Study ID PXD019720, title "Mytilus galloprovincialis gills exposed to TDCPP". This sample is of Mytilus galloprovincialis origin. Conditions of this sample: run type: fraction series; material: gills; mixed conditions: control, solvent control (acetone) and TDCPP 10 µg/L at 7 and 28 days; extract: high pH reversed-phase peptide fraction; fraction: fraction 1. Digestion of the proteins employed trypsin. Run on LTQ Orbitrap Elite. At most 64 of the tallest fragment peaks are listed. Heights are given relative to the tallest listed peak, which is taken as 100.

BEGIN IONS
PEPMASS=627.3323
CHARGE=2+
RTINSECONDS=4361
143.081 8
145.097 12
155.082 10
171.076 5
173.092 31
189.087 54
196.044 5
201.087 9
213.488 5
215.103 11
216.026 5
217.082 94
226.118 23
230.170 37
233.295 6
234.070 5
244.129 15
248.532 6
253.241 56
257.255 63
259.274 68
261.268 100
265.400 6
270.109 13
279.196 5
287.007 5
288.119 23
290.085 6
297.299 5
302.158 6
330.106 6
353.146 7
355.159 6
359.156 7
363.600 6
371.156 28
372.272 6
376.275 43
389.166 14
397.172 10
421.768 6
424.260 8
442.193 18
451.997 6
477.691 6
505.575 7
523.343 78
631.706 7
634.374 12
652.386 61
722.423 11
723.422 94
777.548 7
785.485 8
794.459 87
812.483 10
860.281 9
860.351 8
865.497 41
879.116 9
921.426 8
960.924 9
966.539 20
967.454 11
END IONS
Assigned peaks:
376.275 → y1
523.343 → y2
652.386 → y3
723.422 → y4
794.459 → y5
865.497 → y6
966.539 → y7
217.082 → b2
288.119 → b3
389.166 → b4
634.374 → y3-H2O
270.109 → b3-H2O
371.156 → b4-H2O
442.193 → b5-H2O
189.087 → a2
143.081 → int AA
145.097 → int AT-CO
155.082 → int AT-H2O
173.092 → int AT
201.087 → int EA
226.118 → int ATA-H2O
244.129 → int ATA
230.170 → cleaved tag
Possible peptides:
1. SEATAAAEFK[TMT6plex] (prob. 99%)
Monoisotopic mass: 1252.6502 Da
Mass error: -0.1 ppm
Bond coverage: 8 of 9
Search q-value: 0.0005
From protein: phosphoenolpyruvate carboxykinase (GTP) (MGAL_10B018446, A0A8B6CG53)
Organism: Mytilus galloprovincialis
Precursor neutral mass: 1252.650 Da
Stretches of unproven order: S1-E2